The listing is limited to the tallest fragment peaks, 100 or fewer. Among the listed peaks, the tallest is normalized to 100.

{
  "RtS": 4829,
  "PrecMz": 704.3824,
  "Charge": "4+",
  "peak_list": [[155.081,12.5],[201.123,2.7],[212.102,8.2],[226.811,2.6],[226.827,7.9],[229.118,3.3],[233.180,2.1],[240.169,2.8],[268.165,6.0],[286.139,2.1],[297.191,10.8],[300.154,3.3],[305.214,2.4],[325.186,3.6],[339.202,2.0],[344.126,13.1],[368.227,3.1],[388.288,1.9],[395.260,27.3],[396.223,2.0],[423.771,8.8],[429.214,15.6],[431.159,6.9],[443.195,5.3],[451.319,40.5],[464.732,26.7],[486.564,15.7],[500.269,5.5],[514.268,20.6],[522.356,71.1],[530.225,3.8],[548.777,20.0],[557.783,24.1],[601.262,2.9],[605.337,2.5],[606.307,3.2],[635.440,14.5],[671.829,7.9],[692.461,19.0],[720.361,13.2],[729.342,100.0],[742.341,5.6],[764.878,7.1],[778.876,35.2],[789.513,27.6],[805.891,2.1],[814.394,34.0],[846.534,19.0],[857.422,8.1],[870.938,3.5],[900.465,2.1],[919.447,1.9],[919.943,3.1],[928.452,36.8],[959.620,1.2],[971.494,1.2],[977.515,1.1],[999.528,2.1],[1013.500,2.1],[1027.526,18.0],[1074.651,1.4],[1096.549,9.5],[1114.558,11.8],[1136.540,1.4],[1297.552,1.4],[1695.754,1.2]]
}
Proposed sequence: (tmtpro)-HYDHAVSPMDVALDIGPGLAK(tmtpro) (confidence 0.99)
Mods: a TMTpro tag on the N-terminus and a TMTpro tag on K21; Molecular formula: C114[13C]14H202N28[15N]4O36S; Precursor mass error: -0.9 ppm; Share of listed intensity explained: 92%; Bonds covered: 19 of 20; Precursor neutral mass: 2813.500 Da; Residues whose order the peaks leave open: H1-Y2
Identified fragments: 729.34: b10 2+, 522.36: y2, 451.32: y1, 928.45: b5, 778.88: b11 2+, 814.39: b12 2+, 789.51: y5, 395.26: y5 2+, 464.73: b5 2+, 557.78: b7 2+, 514.27: b6 2+, 548.78: b7-H2O 2+, 692.46: y4, 846.53: y6, 1027.53: b6, 486.56: b10 3+, 429.21: b4 2+, 635.44: y3, 720.36: b3, 344.13: int. PMD, 155.08: int. GP, 1114.56: b7, 1096.55: b7-H2O, 423.77: y6 2+, 212.10: int. GPG, 857.42: b4, 671.83: b9 2+, 431.16: int. SPMD, 268.17: int. IGP, 443.20: int. PMDV, 325.19: int. IGPG, 870.94: b13 2+, 300.15: int. ALD, 229.12: int. LD, 606.31: b8 2+, 919.94: b14-H2O 2+ iso1, 201.12: int. LD-CO, 605.34: b2, 305.21: whole tag, 999.53: a6, 900.47: a5, 1013.50: b16 2+, 286.14: int. DVA, 339.20: int. PGLA, 919.45: b14-H2O 2+, 1074.65: y8, 959.62: y7

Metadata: Protein cleavage by trypsin. Run on Orbitrap Fusion Lumos.